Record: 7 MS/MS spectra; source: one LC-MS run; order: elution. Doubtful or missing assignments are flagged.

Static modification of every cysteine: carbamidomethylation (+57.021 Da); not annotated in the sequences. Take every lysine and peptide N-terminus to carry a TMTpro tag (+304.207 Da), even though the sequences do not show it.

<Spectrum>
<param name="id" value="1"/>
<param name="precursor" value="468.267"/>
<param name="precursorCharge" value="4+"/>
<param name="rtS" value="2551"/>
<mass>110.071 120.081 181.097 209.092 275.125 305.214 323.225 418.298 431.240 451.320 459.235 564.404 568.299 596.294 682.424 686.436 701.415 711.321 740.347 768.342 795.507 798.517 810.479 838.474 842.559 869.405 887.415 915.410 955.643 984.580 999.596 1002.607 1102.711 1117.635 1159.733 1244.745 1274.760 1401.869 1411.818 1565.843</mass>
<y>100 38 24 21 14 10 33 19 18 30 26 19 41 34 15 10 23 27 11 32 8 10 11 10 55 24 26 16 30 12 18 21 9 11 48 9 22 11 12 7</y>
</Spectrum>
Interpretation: not identified

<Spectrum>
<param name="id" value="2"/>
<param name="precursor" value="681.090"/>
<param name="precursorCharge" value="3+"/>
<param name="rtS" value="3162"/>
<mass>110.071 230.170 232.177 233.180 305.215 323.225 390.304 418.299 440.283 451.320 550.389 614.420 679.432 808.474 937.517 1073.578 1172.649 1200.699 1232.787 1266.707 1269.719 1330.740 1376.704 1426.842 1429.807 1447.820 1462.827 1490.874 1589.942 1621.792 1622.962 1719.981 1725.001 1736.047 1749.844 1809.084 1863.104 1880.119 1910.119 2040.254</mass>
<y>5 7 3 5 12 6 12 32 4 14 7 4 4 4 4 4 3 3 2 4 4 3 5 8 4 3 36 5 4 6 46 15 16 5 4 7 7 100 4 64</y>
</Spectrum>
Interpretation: none found

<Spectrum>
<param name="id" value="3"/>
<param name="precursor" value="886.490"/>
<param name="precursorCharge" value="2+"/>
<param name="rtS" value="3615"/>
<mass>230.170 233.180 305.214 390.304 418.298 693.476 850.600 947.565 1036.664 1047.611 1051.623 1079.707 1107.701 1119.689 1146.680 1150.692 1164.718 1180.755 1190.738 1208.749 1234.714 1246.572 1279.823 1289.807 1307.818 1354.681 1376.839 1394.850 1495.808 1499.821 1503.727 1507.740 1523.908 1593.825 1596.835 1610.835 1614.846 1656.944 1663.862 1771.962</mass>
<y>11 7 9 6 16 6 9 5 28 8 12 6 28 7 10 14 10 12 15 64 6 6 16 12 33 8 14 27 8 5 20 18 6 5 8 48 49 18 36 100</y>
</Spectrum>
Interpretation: no peptide assigned

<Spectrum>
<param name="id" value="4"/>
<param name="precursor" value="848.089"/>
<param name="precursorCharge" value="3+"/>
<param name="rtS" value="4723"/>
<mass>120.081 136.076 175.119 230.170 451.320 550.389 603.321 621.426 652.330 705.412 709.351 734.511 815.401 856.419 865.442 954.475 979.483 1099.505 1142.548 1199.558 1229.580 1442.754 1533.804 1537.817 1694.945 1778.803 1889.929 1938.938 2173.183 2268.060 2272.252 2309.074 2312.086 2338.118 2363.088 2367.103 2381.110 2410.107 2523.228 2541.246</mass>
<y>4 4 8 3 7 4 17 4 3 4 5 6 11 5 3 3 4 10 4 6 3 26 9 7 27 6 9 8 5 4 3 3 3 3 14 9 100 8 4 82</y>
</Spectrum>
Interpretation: none found

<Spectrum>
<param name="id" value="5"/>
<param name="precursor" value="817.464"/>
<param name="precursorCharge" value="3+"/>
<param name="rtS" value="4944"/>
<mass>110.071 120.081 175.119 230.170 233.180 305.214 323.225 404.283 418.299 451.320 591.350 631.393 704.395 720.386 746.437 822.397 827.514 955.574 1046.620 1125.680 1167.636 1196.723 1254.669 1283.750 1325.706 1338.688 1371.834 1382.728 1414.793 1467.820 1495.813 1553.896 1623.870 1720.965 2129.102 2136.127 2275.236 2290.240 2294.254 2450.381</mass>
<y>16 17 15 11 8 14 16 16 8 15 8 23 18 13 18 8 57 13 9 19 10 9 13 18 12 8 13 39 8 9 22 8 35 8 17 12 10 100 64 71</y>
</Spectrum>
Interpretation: unidentified

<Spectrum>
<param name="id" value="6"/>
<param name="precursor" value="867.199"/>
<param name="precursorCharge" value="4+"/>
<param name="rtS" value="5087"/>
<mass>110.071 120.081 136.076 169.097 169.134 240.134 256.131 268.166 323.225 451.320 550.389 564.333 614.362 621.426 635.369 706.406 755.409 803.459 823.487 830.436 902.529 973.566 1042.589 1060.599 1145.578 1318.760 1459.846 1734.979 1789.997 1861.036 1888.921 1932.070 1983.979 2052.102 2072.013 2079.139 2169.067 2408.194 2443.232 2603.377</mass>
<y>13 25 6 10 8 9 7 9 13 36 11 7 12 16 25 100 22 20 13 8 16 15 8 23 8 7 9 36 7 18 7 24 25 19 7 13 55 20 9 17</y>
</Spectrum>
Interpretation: not identified

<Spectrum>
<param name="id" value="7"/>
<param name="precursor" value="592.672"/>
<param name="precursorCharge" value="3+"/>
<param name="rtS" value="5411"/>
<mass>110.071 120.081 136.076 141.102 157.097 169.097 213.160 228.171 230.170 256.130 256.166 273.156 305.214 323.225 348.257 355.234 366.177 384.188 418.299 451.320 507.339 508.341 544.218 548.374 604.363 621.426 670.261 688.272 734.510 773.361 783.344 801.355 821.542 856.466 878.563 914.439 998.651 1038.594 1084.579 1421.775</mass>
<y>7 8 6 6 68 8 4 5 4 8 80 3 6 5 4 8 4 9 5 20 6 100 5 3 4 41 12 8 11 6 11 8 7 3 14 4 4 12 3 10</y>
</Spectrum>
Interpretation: EWM(+15.99)FQLLGK (probable)
Ion assignments: 120.08 (immonium F), 305.21 (cleaved tag), 355.23 (internal QLL), 451.32 (y1), 508.34 (y2), 621.43 (y3), 734.51 (y4), 914.44 (b4)

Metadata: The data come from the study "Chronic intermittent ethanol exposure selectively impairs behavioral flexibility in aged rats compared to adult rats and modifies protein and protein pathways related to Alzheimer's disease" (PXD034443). The sample was obtained from Rattus norvegicus. Young adult (8 weeks) and aged (70 weeks) rats received ethanol or water by gavage every other day ten times, then were tested for spatial memory and behavioral flexibility. Hippocampal proteomes and phosphoproteomes were compared between ethanol- and water-treated rats within each age group using TMTpro multiplexing, with one plex per age group fractionated into many runs. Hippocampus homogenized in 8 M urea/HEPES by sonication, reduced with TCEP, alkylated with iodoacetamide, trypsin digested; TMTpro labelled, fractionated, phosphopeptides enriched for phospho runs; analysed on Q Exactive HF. Experimental condition: material: hippocampus; time: aged (70 weeks old at start); tmt mix: ethanol gavage and water gavage rats; fraction: 7. Proteins were cut into peptides with trypsin. Source instrument: Q Exactive HF.